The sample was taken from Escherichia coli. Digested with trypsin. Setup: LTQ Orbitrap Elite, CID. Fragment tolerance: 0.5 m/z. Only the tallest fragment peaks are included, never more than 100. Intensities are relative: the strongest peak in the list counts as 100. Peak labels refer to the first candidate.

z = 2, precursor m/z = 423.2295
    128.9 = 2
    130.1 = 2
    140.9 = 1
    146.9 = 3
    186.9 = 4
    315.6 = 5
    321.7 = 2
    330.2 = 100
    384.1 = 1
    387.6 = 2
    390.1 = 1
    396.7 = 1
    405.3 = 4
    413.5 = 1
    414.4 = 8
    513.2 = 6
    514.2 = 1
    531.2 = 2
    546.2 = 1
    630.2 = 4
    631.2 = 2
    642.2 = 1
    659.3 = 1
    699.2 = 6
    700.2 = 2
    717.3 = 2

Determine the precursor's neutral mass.
844.444 Da, calculated as (m/z − 1.00728) × 2.

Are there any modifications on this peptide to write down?
No modifications to list.

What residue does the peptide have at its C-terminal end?
K (lysine).

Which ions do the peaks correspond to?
{"y1": 146.9, "y3": 390.1, "y5 2+": 330.2, "y6 2+": 387.6, "b2": 186.9, "b6": 699.2, "y1-H2O": 128.9, "p-H2O 2+": 414.4, "b6 isotope": 700.2}

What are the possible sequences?
ADLRNEK
Probability correct: 99%